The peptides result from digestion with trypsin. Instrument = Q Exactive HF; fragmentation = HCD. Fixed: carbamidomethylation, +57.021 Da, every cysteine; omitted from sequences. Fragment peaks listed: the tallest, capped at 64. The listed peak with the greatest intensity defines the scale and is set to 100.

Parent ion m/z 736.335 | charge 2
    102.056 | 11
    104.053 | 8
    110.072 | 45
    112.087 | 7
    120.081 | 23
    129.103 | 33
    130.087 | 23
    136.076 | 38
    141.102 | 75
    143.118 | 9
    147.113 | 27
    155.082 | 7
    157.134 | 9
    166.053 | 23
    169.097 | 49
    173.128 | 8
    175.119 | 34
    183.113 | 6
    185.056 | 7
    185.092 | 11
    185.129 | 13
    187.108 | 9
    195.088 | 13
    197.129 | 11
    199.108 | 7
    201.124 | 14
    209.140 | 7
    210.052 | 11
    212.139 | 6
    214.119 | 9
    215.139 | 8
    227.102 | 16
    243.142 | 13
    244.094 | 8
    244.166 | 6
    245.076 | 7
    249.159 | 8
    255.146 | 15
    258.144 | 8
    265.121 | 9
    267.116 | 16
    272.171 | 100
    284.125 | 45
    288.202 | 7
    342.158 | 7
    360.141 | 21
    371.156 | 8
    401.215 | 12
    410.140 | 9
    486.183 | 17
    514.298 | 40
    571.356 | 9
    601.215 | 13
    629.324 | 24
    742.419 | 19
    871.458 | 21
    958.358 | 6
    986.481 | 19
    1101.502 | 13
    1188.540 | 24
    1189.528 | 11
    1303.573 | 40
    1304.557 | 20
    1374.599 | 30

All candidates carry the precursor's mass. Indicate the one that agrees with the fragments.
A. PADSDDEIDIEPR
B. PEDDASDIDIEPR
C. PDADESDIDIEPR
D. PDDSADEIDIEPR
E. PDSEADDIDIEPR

Which one? A, PADSDDEIDIEPR.

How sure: confident
Explained peaks: y(1) +R = 175.119, y(2) +P = 272.171, y(3) +E = 401.215, y(4) +I = 514.298, y(5) +D = 629.324, y(6) +I = 742.419, y(7) +E = 871.458, y(8) +D = 986.481, y(9) +D = 1101.502, y(10) +S = 1188.540, y(11) +D = 1303.573, y(12) +A = 1374.599, b(2) +PA = 169.097, b(3) +D = 284.125, b(4) +S = 371.156, b(5) +D = 486.183, b(6) +D = 601.215, b(9) +EID = 958.358, y(2)-NH3 = 255.146, a(2) = 141.102, internal-EP-CO = 199.108, internal-EP = 227.102, internal-DE = 245.076, immonium E = 102.056, immonium R-NH3 = 112.087